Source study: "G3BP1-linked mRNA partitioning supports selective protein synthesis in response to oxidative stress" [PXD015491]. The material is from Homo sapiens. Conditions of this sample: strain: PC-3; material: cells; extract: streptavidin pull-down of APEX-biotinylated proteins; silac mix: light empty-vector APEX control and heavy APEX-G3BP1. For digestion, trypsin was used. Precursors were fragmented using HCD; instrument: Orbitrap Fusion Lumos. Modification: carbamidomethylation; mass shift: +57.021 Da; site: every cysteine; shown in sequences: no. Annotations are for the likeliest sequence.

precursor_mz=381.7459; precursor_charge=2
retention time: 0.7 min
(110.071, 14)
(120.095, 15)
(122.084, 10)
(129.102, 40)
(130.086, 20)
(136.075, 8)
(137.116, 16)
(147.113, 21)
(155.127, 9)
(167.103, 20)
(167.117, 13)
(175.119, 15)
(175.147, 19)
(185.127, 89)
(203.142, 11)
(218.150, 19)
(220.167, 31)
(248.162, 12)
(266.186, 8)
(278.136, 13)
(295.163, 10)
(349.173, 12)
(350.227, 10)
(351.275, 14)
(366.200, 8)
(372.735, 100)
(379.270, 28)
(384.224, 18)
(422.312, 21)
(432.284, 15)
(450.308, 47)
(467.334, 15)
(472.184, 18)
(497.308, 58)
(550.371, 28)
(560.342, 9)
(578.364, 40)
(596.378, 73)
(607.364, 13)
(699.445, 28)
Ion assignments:
| m/z | ion |
|---|---|
| 167.117 | y1-H2O |
| 185.127 | y1 |
| 266.186 | b2 |
| 351.275 | a3 |
| 379.270 | b3 |
| 384.224 | y4 |
| 422.312 | a4 |
| 450.308 | b4 |
| 497.308 | y5 |
| 550.371 | a6 |
| 578.364 | b6 |
| 596.378 | y6 |
Plausible peptides:
1) R[Label:13C(6)15N(4)]VIAGAR[Label:13C(6)15N(4)] - very high, 99%
PTMs: a heavy SILAC label on R1 and a heavy SILAC label on R7
Calculated monoisotopic mass: 761.4775 Da
Precursor mass error: -0.3 ppm
Intensity explained: 45%
Bonds covered: 5 of 6
Protein's organism: Homo sapiens
Measured neutral mass: 761.477 Da
Stretches of unproven order: G5-A6